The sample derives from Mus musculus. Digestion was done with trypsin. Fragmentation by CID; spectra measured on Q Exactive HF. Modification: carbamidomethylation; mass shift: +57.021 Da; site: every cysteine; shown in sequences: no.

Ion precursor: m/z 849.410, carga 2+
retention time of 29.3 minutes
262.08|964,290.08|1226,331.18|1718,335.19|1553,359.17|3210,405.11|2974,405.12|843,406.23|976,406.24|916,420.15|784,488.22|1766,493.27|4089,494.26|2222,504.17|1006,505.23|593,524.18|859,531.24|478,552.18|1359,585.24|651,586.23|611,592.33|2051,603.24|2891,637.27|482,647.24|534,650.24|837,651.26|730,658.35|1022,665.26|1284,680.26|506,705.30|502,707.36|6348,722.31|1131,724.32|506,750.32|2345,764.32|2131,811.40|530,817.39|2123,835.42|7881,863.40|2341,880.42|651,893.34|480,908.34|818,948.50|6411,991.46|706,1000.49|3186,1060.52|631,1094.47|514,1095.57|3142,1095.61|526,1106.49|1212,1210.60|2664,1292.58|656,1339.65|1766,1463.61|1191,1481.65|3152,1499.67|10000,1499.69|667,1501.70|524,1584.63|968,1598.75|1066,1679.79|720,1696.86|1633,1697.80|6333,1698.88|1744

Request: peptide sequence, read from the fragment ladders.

The precursor sits at m/z 849.410 with charge 2+, so the neutral mass is 1696.805 Da.

For the y series, read from the C-terminus and start from water plus a proton (19.018):
y 335.19: +316.17 = unidentified residues
y 406.23: +71.04 = A
y 493.27: +87.04 = S
y 592.33: +99.06 = V
y 707.36: +115.03 = D
y 835.42: +128.06 = Q
y 948.50: +113.08 = L/I
y 1095.57: +147.07 = F
y 1210.60: +115.03 = D
y 1339.65: +129.05 = E
y 1499.67: +160.02 = C(+57.02)
y 1598.75: +99.08 = V
From the last y ion to the whole peptide (MH+): 99.06 = V

The b ladder begins at 1.007 (a proton) and is read from the N-terminus:
b 359.17: +358.16 = unidentified residues
b 488.22: +129.05 = E
b 603.24: +115.02 = D
b 750.32: +147.08 = F
b 863.40: +113.08 = L/I
b 991.46: +128.06 = Q
b 1106.49: +115.03 = D
b 1292.58: +186.09 = a gap that may be W, or S + V (this step gives no order)

Sequence with mass gaps: VVCEDFLQDVSA[316.17 Da]. L stands for leucine or isoleucine, which have the same mass.

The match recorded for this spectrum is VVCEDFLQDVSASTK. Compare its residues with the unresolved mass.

- STK: calculated 316.175, observed 316.17
The peptide's calculated mass is 1696.798 Da.

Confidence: 0.99
Matched peaks:
335.19 y3
406.23 y4
493.27 y5
592.33 y6
707.36 y7
835.42 y8
948.50 y9
1095.57 y10
1210.60 y11
1339.65 y12
1499.67 y13
1598.75 y14
359.17 b3
488.22 b4
603.24 b5
750.32 b6
863.40 b7
991.46 b8
1106.49 b9
1292.58 b11
1481.65 y13-H2O
585.24 b5-H2O
331.18 a3
1697.80 precursor
262.08 internal-CE-CO
290.08 internal-CE
405.11 internal-CED
504.17 internal-VCED
552.18 internal-CEDF